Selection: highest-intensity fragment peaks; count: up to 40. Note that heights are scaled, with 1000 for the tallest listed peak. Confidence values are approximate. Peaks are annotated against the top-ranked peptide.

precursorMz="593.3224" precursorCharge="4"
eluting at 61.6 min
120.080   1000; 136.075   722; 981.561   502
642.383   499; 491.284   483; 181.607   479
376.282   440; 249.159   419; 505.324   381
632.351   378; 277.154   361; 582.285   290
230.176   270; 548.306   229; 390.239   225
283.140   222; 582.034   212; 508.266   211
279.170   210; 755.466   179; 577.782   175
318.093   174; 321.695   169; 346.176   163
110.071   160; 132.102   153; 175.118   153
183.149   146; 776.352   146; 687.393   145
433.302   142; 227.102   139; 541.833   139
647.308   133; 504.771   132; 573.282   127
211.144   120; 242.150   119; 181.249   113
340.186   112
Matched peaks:
mz,ion
110.071,imm(H)
120.080,imm(F)
136.075,imm(Y)
227.102,internal PE
242.150,internal LQ
249.159,a2
277.154,b2
283.140,internal NPA
321.695,y3^2
340.186,internal PEI
376.282,y1
390.239,b3
491.284,y6^2
505.324,y2
548.306,y7^2
632.351,y9^2
642.383,y3
755.466,y4
981.561,y6
Putative peptide: YLLLQQFSNPANPEIHEK(+229.16)
How sure: 99%
Next best: nothing close
Modifications: a TMT 6/10/11-plex tag on K18
Chemical formula: C106[13C]4H169N26[15N]O31
Calculated mass: 2369.2582 Da
Error: +1.0 ppm
Cleavages seen: 9 of 17
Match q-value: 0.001
Protein: Cysteine synthase A (cysK, P0ABK6)
Location: 138-155
Measured neutral mass: 2369.260 Da
Residues whose order the peaks leave open: Y1-L2, L4-N9, P10-A11, P13-E14

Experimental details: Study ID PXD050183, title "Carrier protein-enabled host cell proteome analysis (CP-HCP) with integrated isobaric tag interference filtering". The sample derives from Escherichia coli. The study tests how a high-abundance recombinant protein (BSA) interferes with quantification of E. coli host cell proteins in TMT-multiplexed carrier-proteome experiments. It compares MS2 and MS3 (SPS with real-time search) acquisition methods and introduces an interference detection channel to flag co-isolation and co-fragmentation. Conditions of this sample: strain: DH5-alpha; material: cell lysate digest; medium: LB broth. The proteins underwent trypsin digestion. Spectra were acquired by HCD fragmentation; the instrument was Orbitrap Fusion.